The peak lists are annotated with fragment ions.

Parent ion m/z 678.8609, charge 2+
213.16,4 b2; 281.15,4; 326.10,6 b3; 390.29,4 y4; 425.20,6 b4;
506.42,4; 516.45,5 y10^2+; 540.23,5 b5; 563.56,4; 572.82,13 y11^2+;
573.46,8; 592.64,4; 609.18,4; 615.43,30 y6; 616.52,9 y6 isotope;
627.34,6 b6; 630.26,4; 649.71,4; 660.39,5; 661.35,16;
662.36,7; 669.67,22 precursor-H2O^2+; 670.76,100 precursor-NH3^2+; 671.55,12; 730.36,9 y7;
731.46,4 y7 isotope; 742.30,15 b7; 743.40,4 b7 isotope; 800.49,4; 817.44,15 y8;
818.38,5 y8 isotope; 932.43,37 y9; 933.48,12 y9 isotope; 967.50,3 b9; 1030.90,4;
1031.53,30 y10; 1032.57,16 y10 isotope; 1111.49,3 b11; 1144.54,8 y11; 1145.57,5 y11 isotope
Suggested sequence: VLIVDSDPQGSAR
Posterior probability: 99%
PTMs: none; Monoisotopic mass: 1355.7045 Da; Error: +2.0 ppm; Intensity explained: 82%; Bond coverage: 8 of 12; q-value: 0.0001

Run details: The study's record names Bathymodiolus thermophilus and Bathymodiolus azoricus. Conditions of this sample: material: gill tissue. Digest: trypsin. The fragment scans are low resolution (about ±0.5 m/z).